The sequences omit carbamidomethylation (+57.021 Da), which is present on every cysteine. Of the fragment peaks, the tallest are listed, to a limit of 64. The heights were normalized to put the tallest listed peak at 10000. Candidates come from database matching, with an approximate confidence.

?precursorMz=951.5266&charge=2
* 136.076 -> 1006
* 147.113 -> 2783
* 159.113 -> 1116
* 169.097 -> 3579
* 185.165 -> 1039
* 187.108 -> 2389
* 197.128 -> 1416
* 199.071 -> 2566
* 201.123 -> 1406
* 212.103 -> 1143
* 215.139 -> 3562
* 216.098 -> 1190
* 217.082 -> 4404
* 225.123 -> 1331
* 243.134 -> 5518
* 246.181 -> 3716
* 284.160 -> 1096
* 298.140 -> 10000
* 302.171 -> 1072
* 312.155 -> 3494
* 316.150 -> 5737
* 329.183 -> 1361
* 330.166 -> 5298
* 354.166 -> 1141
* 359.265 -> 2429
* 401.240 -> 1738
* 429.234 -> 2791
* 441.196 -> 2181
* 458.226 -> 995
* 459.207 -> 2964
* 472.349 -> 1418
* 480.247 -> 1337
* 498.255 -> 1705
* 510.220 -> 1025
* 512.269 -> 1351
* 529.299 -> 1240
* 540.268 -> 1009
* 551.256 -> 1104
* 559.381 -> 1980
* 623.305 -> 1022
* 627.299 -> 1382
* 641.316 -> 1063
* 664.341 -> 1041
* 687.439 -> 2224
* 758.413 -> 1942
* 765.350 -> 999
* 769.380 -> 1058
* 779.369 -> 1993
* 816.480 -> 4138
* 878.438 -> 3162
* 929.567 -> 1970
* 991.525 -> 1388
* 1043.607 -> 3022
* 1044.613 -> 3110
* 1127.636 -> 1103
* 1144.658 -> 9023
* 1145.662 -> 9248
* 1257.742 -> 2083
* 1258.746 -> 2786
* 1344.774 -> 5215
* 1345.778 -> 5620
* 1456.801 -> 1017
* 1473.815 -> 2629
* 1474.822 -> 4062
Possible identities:
1. VSELESITNLEQSLIVK, 99%
Mods: none; Formula: C83H144N20O30; Precursor mass error: +1.5 ppm; Explained intensity: 83%
Ion assignments:
| m/z | ion |
|---|---|
| 147.11 | y_1 +K |
| 246.18 | y_2 +V |
| 359.27 | y_3 +I |
| 472.35 | y_4 +L |
| 559.38 | y_5 +S |
| 687.44 | y_6 +Q |
| 816.48 | y_7 +E |
| 929.57 | y_8 +L |
| 1043.61 | y_9 +N |
| 1144.66 | y_10 +T |
| 1257.74 | y_11 +I |
| 1344.77 | y_12 +S |
| 1473.82 | y_13 +E |
| 187.11 | b_2 +VS |
| 316.15 | b_3 +E |
| 429.23 | b_4 +L |
| 1127.64 | y_10-NH3 |
| 1456.80 | y_13-NH3 |
| 169.10 | b_2-H2O |
| 298.14 | b_3-H2O |
| 540.27 | b_5-H2O |
| 627.30 | b_6-H2O |
| 159.11 | a_2 |
| 401.24 | a_4 |
| 197.13 | int. IT-H2O |
| 199.07 | int. SE-H2O |
| 201.12 | int. SI |
| 215.14 | int. IT |
| 216.10 | int. TN |
| 217.08 | int. SE |
| 225.12 | int. EL-H2O |
| 243.13 | int. EL |
| 284.16 | int. SIT-H2O |
| 302.17 | int. SIT |
| 312.16 | int. SEL-H2O |
| 329.18 | int. ITN |
| 330.17 | int. SEL |
| 458.23 | int. TNLE |
| 459.21 | int. SELE |
| 1044.61 | y_9 isotope |
| 1145.66 | y_10 isotope |
| 1258.75 | y_11 isotope |
| 1345.78 | y_12 isotope |
| 1474.82 | y_13 isotope |

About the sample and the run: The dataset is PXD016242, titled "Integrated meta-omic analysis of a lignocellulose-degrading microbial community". Experimental condition: organism: SEM1b microbial consortium (Ruminiclostridium thermocellum, Coprothermobacter proteolyticus, Methanothermobacter thermautotrophicus and others); material: cells from culture; medium: spruce cellulose medium; time: 13 h. The sample was digested using trypsin. Peptides were fragmented with HCD and the spectra were recorded on Q Exactive.